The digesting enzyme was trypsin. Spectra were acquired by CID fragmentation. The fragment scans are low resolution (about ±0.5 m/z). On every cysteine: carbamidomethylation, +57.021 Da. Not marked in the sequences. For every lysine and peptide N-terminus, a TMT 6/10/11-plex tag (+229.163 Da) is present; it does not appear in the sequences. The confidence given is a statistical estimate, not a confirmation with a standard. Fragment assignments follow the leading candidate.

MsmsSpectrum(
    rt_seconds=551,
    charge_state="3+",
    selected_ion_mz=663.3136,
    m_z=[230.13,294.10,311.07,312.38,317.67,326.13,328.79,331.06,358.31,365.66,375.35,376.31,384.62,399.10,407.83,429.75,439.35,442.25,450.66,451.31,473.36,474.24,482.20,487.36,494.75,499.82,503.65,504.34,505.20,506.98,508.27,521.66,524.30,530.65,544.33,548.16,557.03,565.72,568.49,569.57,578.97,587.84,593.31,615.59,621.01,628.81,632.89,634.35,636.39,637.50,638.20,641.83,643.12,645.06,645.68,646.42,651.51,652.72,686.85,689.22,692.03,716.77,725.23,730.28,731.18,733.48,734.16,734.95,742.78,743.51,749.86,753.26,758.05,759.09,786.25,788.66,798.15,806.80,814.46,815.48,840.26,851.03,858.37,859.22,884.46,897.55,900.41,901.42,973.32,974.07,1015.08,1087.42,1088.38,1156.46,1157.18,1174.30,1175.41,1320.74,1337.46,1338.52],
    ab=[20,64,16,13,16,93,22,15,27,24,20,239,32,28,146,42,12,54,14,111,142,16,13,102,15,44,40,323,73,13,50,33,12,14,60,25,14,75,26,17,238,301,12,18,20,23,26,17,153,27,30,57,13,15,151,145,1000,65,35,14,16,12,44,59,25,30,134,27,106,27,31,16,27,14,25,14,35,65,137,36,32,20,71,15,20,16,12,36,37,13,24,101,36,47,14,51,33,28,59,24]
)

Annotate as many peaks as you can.
y1 +K = 376.31, y2 +Q = 504.34, y3 +M[Oxidation] = 651.51, y3 2+ = 326.13, y4 +Y = 814.46, y4 2+ = 407.83, y5 +S = 901.42, y5 2+ = 451.31, y6 2+ +N = 508.27, y7 2+ +D = 565.72, b2 +QD = 473.36, b4 +PC = 730.28, b5 +Q = 858.37, b6 +D = 973.32, b7 +N = 1087.42, b7 2+ = 544.33, b8 2+ +S = 587.84, b9 +Y = 1337.46, b10 2+ +M[Oxidation] = 742.78, b8-H2O = 1156.46, b8-H2O 2+ = 578.97, b10-H2O 2+ = 734.16, b6 2+ or y2-NH3 = 487.36, b2 iso1 = 474.24, y2 iso1 = 505.20, b4 iso1 = 731.18, y4 iso1 = 815.48, b5 iso1 = 859.22, b7 iso1 = 1088.38, b9 iso1 = 1338.52

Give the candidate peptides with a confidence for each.
QDPCQDNSYM[Oxidation]QK
Assignment confidence: confident, 99%

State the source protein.
Eukaryotic translation initiation factor 2-alpha kinase 1 (Eif2ak1, Q9Z2R9, Mus musculus), residues 137 to 148.